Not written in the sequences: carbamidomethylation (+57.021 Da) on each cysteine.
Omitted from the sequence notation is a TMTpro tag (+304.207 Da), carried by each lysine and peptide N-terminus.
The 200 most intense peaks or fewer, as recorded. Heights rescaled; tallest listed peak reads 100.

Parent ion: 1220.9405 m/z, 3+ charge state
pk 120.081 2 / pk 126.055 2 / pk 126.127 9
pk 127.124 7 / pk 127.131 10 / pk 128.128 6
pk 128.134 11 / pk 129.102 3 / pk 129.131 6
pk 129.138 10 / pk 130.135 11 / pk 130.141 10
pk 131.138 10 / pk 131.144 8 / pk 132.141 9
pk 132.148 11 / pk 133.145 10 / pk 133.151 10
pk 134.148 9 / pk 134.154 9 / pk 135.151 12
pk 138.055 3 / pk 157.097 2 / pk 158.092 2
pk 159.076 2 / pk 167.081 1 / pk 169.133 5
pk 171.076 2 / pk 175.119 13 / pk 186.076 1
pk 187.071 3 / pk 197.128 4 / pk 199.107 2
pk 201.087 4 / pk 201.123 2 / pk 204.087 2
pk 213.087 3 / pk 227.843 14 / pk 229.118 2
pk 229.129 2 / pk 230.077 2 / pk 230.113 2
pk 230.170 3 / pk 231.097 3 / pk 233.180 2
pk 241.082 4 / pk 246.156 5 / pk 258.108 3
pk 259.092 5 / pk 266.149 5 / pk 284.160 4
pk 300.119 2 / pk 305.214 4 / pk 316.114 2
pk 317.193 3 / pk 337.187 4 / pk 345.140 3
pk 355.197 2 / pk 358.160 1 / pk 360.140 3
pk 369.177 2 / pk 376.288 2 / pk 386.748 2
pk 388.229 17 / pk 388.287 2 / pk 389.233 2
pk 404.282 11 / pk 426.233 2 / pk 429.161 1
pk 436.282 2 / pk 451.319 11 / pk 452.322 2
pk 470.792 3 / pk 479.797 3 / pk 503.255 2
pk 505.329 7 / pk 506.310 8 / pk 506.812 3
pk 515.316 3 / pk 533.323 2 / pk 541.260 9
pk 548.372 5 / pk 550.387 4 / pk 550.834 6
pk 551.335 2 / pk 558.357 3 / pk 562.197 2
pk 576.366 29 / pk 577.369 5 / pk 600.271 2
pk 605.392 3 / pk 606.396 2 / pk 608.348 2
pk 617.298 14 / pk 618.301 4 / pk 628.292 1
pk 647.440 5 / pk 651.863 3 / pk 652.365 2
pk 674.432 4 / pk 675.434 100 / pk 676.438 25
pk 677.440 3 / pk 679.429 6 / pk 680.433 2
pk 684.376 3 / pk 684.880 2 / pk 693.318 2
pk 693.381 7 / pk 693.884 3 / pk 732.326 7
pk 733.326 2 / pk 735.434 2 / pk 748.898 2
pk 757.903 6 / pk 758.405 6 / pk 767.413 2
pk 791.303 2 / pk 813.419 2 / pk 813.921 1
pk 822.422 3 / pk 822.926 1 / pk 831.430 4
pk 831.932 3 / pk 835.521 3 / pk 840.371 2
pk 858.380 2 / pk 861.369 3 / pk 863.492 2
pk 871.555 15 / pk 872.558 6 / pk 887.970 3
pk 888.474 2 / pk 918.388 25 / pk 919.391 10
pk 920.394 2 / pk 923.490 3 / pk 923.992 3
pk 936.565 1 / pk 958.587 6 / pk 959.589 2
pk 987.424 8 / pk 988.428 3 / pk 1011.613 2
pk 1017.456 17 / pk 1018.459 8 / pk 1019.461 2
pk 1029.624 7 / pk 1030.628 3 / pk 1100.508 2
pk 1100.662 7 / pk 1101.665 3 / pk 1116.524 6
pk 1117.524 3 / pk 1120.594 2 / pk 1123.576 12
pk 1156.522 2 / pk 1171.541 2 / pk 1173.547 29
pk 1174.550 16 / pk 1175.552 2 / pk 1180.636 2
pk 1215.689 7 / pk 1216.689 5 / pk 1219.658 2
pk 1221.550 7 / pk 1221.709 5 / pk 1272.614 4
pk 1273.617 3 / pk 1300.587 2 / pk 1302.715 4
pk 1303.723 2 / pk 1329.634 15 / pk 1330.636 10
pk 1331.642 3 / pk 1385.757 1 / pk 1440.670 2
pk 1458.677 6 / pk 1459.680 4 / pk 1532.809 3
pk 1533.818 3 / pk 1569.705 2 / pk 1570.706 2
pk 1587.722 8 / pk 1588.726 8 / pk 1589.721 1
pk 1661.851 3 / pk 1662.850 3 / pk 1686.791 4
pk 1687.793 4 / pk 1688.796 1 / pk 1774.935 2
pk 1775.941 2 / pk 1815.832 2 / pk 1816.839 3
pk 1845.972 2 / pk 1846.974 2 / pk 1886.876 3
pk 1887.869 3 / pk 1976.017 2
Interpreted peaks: 175.119: y1, 246.156: y2, 317.193: y3, 388.229: y4, 503.255: y5, 617.298: y6, 732.326: y7, 861.369: y8, 918.388: y9, 1017.456: y10, 1116.524: y11, 1173.547: y12, 1272.614: y13, 1329.634: y14, 1458.677: y15, 1587.722: y16, 1686.791: y17, 1815.832: y18, 1886.876: y19, 404.282: b1, 505.329: b2, 576.366: b3, 675.434: b4, 871.555: b6, 958.587: b7, 1029.624: b8, 1100.662: b9, 1215.689: b10, 1302.715: b11, 1532.809: b13, 1661.851: b14, 1774.935: b15, 1845.972: b16, 158.092: y1-NH3, 229.129: y2-NH3, 600.271: y6-NH3, 1156.522: y12-NH3, 628.292: y13-NH3++, 1440.670: y15-H2O, 1569.705: y16-H2O, 1570.706: y16-NH3, 1171.541: y23-NH3++, 558.357: b3-H2O, 1011.613: b8-H2O, 1385.757: b12-H2O, 376.288: a1, 548.372: a3, 647.440: a4, 129.102: int(GV-CO), 157.097: int(GV), 159.076: int(SA), 169.133: int(VP-CO), 187.071: int(AD), 197.128: int(VP), 201.087: int(AE), 201.123: int(EV-CO), 213.087: int(TE-H2O), 229.118: int(EV), 230.077: int(DN), 230.113: int(SAA), 231.097: int(TE), 241.082: int(EE-H2O), 258.108: int(AAD), 259.092: int(EE), 266.149: int(PVS-H2O), 284.160: int(PVS), 316.114: int(EEG), 345.140: int(SAAD), 355.197: int(PVSA), 358.160: int(EVE), 360.140: int(TEE), 426.233: int(PVSAA), 541.260: int(PVSAAD), 305.214: intact tag, 126.127: reporter ion, 127.124: reporter ion, 127.131: reporter ion, 128.128: reporter ion, 128.134: reporter ion, 129.131: reporter ion, 129.138: reporter ion, 130.135: reporter ion, 130.141: reporter ion, 131.138: reporter ion, 131.144: reporter ion, 132.141: reporter ion, 132.148: reporter ion, 133.145: reporter ion, 133.151: reporter ion, 134.148: reporter ion, 134.154: reporter ion, 135.151: reporter ion, 389.233: y4 13C, 577.369: b3 13C, 618.301: y6 13C, 676.438: b4 13C, 677.440: b4 13C2, 733.326: y7 13C, 872.558: b6 13C, 919.391: y9 13C, 920.394: y9 13C2, 959.589: b7 13C, 1018.459: y10 13C, 1019.461: y10 13C2, 1030.628: b8 13C, 1101.665: b9 13C, 1117.524: y11 13C, 1174.550: y12 13C, 1175.552: y12 13C2, 1216.689: b10 13C, 1273.617: y13 13C, 1303.723: b11 13C, 1330.636: y14 13C, 1331.642: y14 13C2, 1459.680: y15 13C, 1533.818: b13 13C, 1588.726: y16 13C, 1589.721: y16 13C2, 1662.850: b14 13C, 1687.793: y17 13C, 1688.796: y17 13C2, 1775.941: b15 13C, 1816.839: y18 13C, 1846.974: b16 13C, 1887.869: y19 13C
Sequences that fit:
- VTAVPVSAADSTEELAEVEEGVGVVGEDNDAAAR [99%]
Cleavages seen: 31 of 33
Protein match: M-phase phosphoprotein 8 (MPHOSPH8, Q99549)
Protein positions: 10-43
Taxon: Homo sapiens
Precursor neutral mass: 3659.800 Da
Residues whose order the peaks leave open: P5-V6, T12-E13

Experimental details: Sample from Homo sapiens. Sample details: method: TMTpro 18-plex, Orbitrap HCD MS2. The protein sample was treated with trypsin for digestion. Fragmentation: HCD.